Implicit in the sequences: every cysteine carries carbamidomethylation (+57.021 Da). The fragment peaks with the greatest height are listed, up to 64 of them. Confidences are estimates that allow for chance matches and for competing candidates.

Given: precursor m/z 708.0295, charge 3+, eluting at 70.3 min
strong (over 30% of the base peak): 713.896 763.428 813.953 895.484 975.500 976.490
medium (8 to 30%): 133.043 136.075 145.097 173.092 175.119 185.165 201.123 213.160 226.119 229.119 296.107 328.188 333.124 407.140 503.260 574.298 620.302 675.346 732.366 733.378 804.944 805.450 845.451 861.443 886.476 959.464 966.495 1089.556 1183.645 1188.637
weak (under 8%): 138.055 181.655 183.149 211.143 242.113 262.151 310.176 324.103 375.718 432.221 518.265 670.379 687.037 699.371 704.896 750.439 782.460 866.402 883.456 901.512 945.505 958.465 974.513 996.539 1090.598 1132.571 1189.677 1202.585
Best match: TACYTVSRPLQLGTAAAADR - firm
Modifications: only the fixed ones | Monoisotopic mass: 2121.0637 Da | Mass error: +1.4 ppm | Cleavages seen: 14 of 19 | Protein's organism: Mycobacterium tuberculosis | Neutral mass: 2121.067 Da | Order not fixed by the main ion series: T1-A2, P9-Q11, A17-D19
Annotation: 133.04 = Imm-C(cam); 136.08 = Imm-Y; 145.10 = a2; 173.09 = b2; 175.12 = y1; 183.15 = int. PL-CO; 201.12 = int. TV; 211.14 = int. PL; 296.11 = int. CY-CO; 324.10 = int. CY; 333.12 = b3; 432.22 = y4; 503.26 = y5; 574.30 = y6; 670.38 = y13++; 675.35 = y7; 704.90 = y14-H2O++; 713.90 = y14++; 732.37 = y8; 763.43 = y15++; 804.94 = y16-H2O++; 805.45 = y16-H2O++ isotope; 813.95 = y16++; 845.45 = y9; 886.48 = y17-H2O++; 895.48 = y17++; 966.50 = y18-H2O++; 975.50 = y18++; 1183.65 = y12

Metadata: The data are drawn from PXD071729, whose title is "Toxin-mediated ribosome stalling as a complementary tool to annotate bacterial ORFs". organism=Mycobacterium tuberculosis H37Rv. Enzyme used for proteolysis: trypsin. The measurements were made on Orbitrap Eclipse.